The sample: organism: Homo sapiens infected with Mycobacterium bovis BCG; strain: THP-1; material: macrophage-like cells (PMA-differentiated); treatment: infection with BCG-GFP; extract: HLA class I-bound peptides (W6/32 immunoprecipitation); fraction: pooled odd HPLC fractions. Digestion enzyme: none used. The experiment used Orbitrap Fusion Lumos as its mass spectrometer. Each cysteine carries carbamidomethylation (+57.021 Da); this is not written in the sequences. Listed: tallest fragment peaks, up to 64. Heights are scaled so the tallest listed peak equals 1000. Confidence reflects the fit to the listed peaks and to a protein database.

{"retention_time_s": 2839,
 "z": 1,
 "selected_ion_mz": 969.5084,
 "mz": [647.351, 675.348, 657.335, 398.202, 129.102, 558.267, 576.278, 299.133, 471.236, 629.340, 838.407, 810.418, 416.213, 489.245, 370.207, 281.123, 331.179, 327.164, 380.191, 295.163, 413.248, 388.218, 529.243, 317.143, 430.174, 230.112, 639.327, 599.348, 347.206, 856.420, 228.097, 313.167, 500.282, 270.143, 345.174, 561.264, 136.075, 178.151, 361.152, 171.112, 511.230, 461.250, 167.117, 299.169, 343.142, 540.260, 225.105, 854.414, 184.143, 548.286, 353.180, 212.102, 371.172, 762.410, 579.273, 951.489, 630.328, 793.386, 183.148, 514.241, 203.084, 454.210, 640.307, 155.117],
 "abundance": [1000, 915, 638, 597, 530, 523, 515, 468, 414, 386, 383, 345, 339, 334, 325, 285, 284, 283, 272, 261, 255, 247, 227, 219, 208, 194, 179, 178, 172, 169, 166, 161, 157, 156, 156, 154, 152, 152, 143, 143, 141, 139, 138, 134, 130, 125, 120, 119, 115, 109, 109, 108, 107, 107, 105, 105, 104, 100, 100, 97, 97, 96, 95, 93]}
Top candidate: KMAGTSVYL
Probability: 99%
Mods: none | Chemical formula: C43H72N10O13S | Calculated monoisotopic mass: 968.5001 Da | Intensity explained: 47% | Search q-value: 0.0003 | Protein: L-serine dehydratase/L-threonine deaminase (SDS, P20132) | Protein positions: 21-29
Interpreted peaks:
y_2	295.163
y_6	639.327
b_3	331.179
b_5	489.245
b_6	576.278
b_7	675.348
b_8	838.407
b_4-NH3	371.172
b_5-H2O	471.236
b_6-H2O	558.267
b_7-H2O	657.335
a_5	461.250
a_6	548.286
a_7	647.351
a_8	810.418
precursor-H2O	951.489
int. AGT-H2O	212.102
int. AGT	230.112
int. AGTS	317.143
int. GTSV	345.174
int. MAGT	361.152
immonium Y	136.075